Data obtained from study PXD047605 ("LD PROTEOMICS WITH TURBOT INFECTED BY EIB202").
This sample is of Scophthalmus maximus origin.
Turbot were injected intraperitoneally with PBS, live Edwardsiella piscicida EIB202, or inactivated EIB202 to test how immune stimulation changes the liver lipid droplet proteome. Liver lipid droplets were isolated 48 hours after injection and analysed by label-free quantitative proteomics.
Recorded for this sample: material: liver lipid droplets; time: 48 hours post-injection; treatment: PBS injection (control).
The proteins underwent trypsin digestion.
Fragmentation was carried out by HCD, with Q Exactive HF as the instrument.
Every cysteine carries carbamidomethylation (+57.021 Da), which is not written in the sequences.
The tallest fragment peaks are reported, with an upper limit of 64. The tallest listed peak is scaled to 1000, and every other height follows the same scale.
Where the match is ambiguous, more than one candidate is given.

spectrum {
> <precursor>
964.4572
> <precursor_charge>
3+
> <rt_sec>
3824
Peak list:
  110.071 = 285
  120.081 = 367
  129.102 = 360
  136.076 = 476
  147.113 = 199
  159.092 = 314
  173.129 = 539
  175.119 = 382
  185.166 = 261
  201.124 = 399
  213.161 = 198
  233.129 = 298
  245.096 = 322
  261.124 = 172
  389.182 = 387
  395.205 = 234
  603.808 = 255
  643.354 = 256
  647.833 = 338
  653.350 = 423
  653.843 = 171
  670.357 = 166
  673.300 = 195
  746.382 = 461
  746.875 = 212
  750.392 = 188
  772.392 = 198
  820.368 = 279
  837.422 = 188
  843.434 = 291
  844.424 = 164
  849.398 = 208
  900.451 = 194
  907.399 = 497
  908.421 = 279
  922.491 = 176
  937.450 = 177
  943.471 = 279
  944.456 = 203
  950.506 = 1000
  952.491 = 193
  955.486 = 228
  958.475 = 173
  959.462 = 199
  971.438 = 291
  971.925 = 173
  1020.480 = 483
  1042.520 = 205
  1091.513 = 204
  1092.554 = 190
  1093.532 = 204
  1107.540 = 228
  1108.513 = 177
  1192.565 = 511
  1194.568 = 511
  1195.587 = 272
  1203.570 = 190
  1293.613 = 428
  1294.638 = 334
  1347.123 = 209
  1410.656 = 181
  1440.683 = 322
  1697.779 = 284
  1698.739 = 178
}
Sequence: TVGTGVQHGIPM(+15.99)PCFTTALSFYDGYR - 99%
PTMs: oxidation on M12; Elemental formula: C129H191N33O39S2; Intensity explained: 43%; Bond coverage: 14 of 25; From protein: 6-phosphogluconate dehydrogenase, decarboxylating (F2P81_011705, A0A6A4SQW3); Residues: 3701-3726; Organism: Scophthalmus maximus; Neutral mass: 2890.350 Da; Order taken from the database: T1-V2, G3-G9, P11-M12, P13-C14, Y22-D23, G24-Y25
Fragment matches: 110.071 imm. H, 120.081 imm. F, 136.076 imm. Y, 173.129 a2, 175.119 y1, 201.124 b2, 245.096 internal PM(+15.99), 395.205 y3, 673.300 y5, 820.368 y6, 837.422 b9, 849.398 y14++, 907.399 y7, 950.506 b10, 971.438 y16++, 1020.480 y8, 1091.513 y9, 1192.565 y10, 1293.613 y11, 1440.683 y12, 1697.779 y14